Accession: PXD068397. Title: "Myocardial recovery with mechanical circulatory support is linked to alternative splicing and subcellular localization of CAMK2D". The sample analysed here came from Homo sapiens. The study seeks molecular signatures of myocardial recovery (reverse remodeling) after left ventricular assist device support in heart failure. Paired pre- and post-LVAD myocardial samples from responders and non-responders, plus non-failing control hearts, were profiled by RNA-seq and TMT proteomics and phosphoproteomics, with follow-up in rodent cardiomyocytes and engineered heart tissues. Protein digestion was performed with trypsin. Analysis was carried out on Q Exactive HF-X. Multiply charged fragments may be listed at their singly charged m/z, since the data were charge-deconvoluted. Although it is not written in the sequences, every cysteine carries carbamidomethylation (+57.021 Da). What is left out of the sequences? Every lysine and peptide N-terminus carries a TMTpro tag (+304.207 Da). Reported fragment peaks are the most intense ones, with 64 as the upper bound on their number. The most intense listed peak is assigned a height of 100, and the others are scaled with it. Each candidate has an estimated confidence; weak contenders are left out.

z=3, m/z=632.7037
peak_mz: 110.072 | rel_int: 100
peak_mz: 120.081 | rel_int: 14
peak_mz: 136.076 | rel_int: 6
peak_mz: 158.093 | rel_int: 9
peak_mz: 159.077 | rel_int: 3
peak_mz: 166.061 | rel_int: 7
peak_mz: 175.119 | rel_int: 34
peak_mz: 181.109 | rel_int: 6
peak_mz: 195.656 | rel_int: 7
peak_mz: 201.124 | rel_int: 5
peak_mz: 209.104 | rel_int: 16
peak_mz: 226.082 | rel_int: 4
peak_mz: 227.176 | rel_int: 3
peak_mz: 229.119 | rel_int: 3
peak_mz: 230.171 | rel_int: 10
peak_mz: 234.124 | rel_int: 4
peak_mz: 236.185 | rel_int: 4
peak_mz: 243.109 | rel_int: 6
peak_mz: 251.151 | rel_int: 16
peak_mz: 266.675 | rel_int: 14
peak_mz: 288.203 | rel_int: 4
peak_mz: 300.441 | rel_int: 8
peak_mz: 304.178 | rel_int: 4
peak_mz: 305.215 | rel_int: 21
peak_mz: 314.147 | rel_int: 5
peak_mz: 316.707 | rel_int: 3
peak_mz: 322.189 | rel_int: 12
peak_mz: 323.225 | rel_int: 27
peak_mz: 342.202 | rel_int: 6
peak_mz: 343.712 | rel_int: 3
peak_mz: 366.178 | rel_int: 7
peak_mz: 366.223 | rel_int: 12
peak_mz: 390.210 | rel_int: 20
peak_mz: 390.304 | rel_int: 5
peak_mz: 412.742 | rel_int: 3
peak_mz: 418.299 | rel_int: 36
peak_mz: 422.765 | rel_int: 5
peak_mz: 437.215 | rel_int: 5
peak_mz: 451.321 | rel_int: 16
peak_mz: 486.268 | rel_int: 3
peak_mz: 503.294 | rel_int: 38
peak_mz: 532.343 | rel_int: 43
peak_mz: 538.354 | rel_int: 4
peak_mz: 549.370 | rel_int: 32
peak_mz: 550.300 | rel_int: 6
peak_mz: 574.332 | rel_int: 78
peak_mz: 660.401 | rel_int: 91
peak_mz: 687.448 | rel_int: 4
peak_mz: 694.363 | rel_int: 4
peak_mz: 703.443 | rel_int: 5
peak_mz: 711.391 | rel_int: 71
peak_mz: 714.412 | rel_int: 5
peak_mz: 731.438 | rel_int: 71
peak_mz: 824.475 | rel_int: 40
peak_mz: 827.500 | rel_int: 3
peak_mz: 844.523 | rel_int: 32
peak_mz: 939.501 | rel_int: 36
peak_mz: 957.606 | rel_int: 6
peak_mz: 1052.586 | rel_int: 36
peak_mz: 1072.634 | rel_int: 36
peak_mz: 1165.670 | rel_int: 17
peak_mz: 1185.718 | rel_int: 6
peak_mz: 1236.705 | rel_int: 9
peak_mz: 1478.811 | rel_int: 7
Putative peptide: LNQALLDLHALGSAR (99%)
Modified residues: only the fixed ones
Formula: C77[13C]7H143N23[15N]2O24
Precursor mass error: -1.1 ppm
Backbone bonds with an ion: 12 of 14
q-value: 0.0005
Source protein: Ferritin light chain (FTL, P02792)
Position in protein: 107-121
Organism: Homo sapiens
Order not shown by the fragments: G12-A14
Marked peaks:
peak_mz: 110.072 | rel_int: 100 | ion: imm(H)
peak_mz: 120.081 | rel_int: 14 | ion: none
peak_mz: 136.076 | rel_int: 6 | ion: none
peak_mz: 158.093 | rel_int: 9 | ion: y1-NH3
peak_mz: 159.077 | rel_int: 3 | ion: int(SA)
peak_mz: 166.061 | rel_int: 7 | ion: none
peak_mz: 175.119 | rel_int: 34 | ion: y1
peak_mz: 181.109 | rel_int: 6 | ion: int(HA-CO)
peak_mz: 195.656 | rel_int: 7 | ion: none
peak_mz: 201.124 | rel_int: 5 | ion: int(LD-CO)
peak_mz: 209.104 | rel_int: 16 | ion: int(HA)
peak_mz: 226.082 | rel_int: 4 | ion: none
peak_mz: 227.176 | rel_int: 3 | ion: int(LL)
peak_mz: 229.119 | rel_int: 3 | ion: int(LD)
peak_mz: 230.171 | rel_int: 10 | ion: none
peak_mz: 234.124 | rel_int: 4 | ion: none
peak_mz: 236.185 | rel_int: 4 | ion: none
peak_mz: 243.109 | rel_int: 6 | ion: int(NQ)
peak_mz: 251.151 | rel_int: 16 | ion: int(LH)
peak_mz: 266.675 | rel_int: 14 | ion: none
peak_mz: 288.203 | rel_int: 4 | ion: none
peak_mz: 300.441 | rel_int: 8 | ion: none
peak_mz: 304.178 | rel_int: 4 | ion: none
peak_mz: 305.215 | rel_int: 21 | ion: cleaved tag
peak_mz: 314.147 | rel_int: 5 | ion: int(NQA)
peak_mz: 316.707 | rel_int: 3 | ion: none
peak_mz: 322.189 | rel_int: 12 | ion: int(LHA)
peak_mz: 323.225 | rel_int: 27 | ion: none
peak_mz: 342.202 | rel_int: 6 | ion: int(LLD)
peak_mz: 343.712 | rel_int: 3 | ion: none
peak_mz: 366.178 | rel_int: 7 | ion: int(DLH)
peak_mz: 366.223 | rel_int: 12 | ion: none
peak_mz: 390.210 | rel_int: 20 | ion: y4
peak_mz: 390.304 | rel_int: 5 | ion: a1
peak_mz: 412.742 | rel_int: 3 | ion: y8++
peak_mz: 418.299 | rel_int: 36 | ion: b1
peak_mz: 422.765 | rel_int: 5 | ion: none
peak_mz: 437.215 | rel_int: 5 | ion: int(DLHA)
peak_mz: 451.321 | rel_int: 16 | ion: none
peak_mz: 486.268 | rel_int: 3 | ion: y5-NH3
peak_mz: 503.294 | rel_int: 38 | ion: y5
peak_mz: 532.343 | rel_int: 43 | ion: b2
peak_mz: 538.354 | rel_int: 4 | ion: none
peak_mz: 549.370 | rel_int: 32 | ion: none
peak_mz: 550.300 | rel_int: 6 | ion: none
peak_mz: 574.332 | rel_int: 78 | ion: y6
peak_mz: 660.401 | rel_int: 91 | ion: b3
peak_mz: 687.448 | rel_int: 4 | ion: none
peak_mz: 694.363 | rel_int: 4 | ion: y7-NH3
peak_mz: 703.443 | rel_int: 5 | ion: a4
peak_mz: 711.391 | rel_int: 71 | ion: y7
peak_mz: 714.412 | rel_int: 5 | ion: b4-NH3
peak_mz: 731.438 | rel_int: 71 | ion: b4
peak_mz: 824.475 | rel_int: 40 | ion: y8
peak_mz: 827.500 | rel_int: 3 | ion: b5-NH3
peak_mz: 844.523 | rel_int: 32 | ion: b5
peak_mz: 939.501 | rel_int: 36 | ion: y9
peak_mz: 957.606 | rel_int: 6 | ion: b6
peak_mz: 1052.586 | rel_int: 36 | ion: y10
peak_mz: 1072.634 | rel_int: 36 | ion: b7
peak_mz: 1165.670 | rel_int: 17 | ion: y11
peak_mz: 1185.718 | rel_int: 6 | ion: b8
peak_mz: 1236.705 | rel_int: 9 | ion: y12
peak_mz: 1478.811 | rel_int: 7 | ion: y14